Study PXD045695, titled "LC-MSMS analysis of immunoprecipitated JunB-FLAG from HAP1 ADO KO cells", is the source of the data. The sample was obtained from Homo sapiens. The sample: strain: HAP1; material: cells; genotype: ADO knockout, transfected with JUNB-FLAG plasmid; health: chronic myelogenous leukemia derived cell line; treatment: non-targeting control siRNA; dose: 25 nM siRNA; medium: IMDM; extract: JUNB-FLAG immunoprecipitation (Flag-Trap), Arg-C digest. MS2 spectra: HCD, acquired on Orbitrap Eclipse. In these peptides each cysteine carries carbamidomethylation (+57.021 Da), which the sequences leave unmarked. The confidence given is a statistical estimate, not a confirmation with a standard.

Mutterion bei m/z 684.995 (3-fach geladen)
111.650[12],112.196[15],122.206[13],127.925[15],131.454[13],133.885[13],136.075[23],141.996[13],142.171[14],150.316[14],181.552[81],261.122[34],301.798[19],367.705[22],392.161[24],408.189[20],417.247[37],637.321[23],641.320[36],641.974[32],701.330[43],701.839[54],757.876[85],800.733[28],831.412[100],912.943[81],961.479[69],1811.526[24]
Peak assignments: 417.247: y3 +IER, 701.330: y11++, 757.876: y12++ +I, 831.412: y13++ +F, 912.943: y14++ +Y, 961.479: y15++ +P, 641.320: y15+++, 392.161: b3 +MPY, 261.122: internal PY, 408.189: internal PYF, 136.075: imm. Y
Best candidate: MPYFIETPEERQDIER
ID confidence: probable
Modifications: none | Elemental formula: C90H137N23O30S | Calculated mass: 2051.9622 Da | Bonds covered: 6 of 15 | Taxon: Homo sapiens | Stretches of unproven order: E6-D13, I14-R16